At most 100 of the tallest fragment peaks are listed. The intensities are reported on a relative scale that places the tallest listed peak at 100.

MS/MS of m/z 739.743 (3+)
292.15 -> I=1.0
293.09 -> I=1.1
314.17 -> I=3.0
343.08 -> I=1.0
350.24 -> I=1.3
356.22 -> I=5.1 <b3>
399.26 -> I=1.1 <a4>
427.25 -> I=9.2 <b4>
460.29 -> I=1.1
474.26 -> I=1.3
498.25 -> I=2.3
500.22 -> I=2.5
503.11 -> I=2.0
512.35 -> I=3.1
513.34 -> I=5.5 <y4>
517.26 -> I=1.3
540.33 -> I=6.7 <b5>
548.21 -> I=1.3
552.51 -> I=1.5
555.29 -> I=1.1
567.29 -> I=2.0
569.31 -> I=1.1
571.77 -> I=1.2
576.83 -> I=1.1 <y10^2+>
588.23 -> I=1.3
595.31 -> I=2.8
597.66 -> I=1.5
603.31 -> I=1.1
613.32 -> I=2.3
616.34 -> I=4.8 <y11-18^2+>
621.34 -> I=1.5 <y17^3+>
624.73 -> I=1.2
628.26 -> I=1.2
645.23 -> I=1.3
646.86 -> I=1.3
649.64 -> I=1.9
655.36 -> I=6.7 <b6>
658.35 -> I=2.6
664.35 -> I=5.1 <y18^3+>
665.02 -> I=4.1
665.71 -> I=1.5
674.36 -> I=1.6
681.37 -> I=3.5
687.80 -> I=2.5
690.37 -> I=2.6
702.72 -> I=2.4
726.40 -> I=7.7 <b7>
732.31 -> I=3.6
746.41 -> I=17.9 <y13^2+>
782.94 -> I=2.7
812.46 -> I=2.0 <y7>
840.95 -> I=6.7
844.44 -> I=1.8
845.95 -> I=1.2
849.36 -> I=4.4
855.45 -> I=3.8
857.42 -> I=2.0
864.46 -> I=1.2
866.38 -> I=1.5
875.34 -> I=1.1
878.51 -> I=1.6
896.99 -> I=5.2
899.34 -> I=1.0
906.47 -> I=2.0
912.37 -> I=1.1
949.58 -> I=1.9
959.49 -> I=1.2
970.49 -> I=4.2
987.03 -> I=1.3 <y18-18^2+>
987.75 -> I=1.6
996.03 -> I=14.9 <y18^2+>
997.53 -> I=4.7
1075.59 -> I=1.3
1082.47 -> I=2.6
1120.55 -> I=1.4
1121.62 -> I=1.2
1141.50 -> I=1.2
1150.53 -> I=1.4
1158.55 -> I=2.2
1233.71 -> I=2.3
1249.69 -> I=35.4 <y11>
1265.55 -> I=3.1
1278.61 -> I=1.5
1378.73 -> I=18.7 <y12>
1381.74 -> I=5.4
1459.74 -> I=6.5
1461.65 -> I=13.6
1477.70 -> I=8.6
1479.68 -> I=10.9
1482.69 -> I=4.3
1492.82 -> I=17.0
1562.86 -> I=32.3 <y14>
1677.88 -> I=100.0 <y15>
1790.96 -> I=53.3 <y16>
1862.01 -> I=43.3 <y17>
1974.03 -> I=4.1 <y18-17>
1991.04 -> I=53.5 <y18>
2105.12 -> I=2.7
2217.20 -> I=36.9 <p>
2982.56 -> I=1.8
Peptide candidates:
1. LLEAIDAIEPPSRPSDKPLR (prob. 99%)
Mods: none | Theoretical neutral mass: 2216.2165 Da | Backbone bonds with an ion: 11 of 19 | Protein match: Elongation factor 1-alpha (PDIGIT_LOCUS6893, A0A9W4XJF6) | Position in protein: 225-244 | Precursor neutral mass: 2216.207 Da | Specificity: one end was not made by the enzyme | Residues whose order the peaks leave open: P11-R13, P14-D16, K17-R20

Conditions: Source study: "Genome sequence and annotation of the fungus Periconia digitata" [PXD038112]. The sample originates from Periconia digitata. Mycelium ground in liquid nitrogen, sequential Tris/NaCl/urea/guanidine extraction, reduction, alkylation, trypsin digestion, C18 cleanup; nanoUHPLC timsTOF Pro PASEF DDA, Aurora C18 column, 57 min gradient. Peptides were produced with trypsin as the protease. For these measurements the instrument was timsTOF Pro.